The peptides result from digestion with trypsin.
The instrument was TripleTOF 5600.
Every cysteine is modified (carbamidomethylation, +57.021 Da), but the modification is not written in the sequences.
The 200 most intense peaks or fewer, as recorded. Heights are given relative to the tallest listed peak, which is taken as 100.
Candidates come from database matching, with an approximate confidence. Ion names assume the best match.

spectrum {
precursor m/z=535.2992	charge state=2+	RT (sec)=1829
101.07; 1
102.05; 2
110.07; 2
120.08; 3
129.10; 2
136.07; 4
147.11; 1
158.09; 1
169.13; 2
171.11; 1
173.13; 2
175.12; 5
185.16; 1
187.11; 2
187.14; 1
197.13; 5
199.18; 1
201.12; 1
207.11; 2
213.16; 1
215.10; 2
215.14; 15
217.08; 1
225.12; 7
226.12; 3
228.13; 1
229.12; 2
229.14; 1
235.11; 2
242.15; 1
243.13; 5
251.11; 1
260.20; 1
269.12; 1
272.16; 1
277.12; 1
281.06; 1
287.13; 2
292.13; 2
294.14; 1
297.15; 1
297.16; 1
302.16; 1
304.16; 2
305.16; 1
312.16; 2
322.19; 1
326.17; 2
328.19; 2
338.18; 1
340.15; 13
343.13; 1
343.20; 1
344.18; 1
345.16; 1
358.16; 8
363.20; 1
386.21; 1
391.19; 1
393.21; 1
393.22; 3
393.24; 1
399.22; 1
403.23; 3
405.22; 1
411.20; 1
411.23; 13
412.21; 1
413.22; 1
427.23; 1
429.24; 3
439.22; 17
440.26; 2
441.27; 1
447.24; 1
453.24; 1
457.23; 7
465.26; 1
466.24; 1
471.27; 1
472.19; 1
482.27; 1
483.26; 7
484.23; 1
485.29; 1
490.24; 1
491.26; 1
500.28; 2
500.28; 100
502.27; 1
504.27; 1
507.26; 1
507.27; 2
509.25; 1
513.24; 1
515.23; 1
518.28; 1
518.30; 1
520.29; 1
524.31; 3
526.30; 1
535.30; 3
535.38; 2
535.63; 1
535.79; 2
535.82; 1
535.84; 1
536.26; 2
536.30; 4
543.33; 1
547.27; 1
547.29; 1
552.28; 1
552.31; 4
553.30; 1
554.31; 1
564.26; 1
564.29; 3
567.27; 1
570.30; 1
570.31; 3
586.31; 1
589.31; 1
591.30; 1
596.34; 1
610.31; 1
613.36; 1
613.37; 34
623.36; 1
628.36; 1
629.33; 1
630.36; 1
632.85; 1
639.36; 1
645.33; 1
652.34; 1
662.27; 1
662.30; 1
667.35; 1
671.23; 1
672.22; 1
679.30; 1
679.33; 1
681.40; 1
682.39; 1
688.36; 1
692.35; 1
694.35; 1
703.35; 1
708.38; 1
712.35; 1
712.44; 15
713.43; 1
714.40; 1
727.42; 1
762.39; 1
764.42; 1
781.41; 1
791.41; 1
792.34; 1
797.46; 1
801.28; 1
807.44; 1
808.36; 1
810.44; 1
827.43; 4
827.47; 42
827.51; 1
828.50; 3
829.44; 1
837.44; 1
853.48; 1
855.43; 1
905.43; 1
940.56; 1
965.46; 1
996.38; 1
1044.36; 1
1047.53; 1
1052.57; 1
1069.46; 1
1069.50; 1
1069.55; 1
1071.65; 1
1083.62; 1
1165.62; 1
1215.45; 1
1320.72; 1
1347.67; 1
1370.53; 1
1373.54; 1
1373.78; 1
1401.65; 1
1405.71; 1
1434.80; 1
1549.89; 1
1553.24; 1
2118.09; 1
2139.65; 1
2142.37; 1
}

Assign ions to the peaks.
175.12: y1+; 304.16: y2+; 403.23: y3+; 500.28: y4+; 613.37: y5+; 712.44: y6+; 827.47: y7+; 940.56: y8+; 243.13: b2+; 358.16: b3+; 457.23: b4+; 570.31: b5+; 287.13: y2-NH3+; 386.21: y3-NH3+; 482.27: y4-H2O+; 483.26: y4-NH3+; 596.34: y5-NH3+; 810.44: y7-NH3+; 225.12: b2-H2O+; 340.15: b3-H2O+; 439.22: b4-H2O+; 552.31: b5-H2O+; 102.05: a1+; 215.14: a2+; 429.24: a4+; 185.16: internal VI-CO; 187.11: internal DV-CO; 197.13: internal PV; 213.16: internal VI; 215.10: internal DV; 326.17: internal PVE; 328.19: internal LDV; 441.27: internal LDVI; 226.12: b2-H2O+ isotope

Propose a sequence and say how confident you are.
ELDVIPVER
Estimated confidence: 99%
Alternative assignments: none

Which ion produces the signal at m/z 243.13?
m/z 243.13: b2+, the first 2 residues (EL), charge 1+.

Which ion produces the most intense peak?
You are looking at y4+ at m/z 500.28, which corresponds to the last 4 residues (PVER), charge 1+.

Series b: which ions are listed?
b2, b3, b4 and b5.

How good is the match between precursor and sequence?
Theoretical m/z = 535.2980, thus error = +2.2 ppm.